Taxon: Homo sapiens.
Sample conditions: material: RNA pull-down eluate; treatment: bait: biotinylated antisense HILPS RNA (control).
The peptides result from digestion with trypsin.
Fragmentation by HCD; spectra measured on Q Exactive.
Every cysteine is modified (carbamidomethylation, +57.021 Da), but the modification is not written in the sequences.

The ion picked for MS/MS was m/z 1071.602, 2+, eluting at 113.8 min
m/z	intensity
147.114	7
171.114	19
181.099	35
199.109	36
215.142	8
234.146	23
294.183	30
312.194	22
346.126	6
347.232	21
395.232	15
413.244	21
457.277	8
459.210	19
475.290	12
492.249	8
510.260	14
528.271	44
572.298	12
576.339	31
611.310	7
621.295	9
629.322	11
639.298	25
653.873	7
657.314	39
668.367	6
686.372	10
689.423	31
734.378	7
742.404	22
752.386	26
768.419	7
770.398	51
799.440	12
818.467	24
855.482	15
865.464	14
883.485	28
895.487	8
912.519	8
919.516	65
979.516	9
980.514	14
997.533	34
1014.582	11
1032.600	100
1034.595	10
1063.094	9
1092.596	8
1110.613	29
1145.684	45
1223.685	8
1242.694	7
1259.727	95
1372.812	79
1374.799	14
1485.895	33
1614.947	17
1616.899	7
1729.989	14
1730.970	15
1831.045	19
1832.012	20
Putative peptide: PTLTDELLNILTELTQLSK (very strong, 99%)
Modified residues: none | Elemental formula: C95H164N22O33 | Monoisotopic mass: 2141.1831 Da | Backbone bonds with an ion: 17 of 18 | Source protein: Acetyl-CoA carboxylase 1 (ACACA, Q13085) | Position in protein: 1053-1071 | Species: Homo sapiens | Termini: one end was not made by the enzyme
Identified fragments: 147.11 (y1), 171.11 (a2), 181.10 (b2-18), 199.11 (b2), 215.14 (int. TL), 234.15 (y2), 294.18 (b3-18), 312.19 (b3), 346.13 (int. TDE), 347.23 (y3), 395.23 (b4-18), 413.24 (b4), 457.28 (y4-18), 459.21 (int. LTDE), 475.29 (y4), 510.26 (b5-18), 528.27 (b5), 576.34 (y5), 629.32 (a6), 639.30 (b6-18), 657.31 (b6), 689.42 (y6), 742.40 (a7), 752.39 (b7-18), 770.40 (b7), 818.47 (y7), 865.46 (b8-18), 883.49 (b8), 919.52 (y8), 979.52 (b9-18), 997.53 (b9), 1014.58 (y9-18), 1032.60 (y9), 1063.09 (p-17^2), 1092.60 (b10-18), 1110.61 (b10), 1145.68 (y10), 1223.69 (b11), 1242.69 (y11-17), 1259.73 (y11), 1372.81 (y12), 1485.90 (y13), 1614.95 (y14)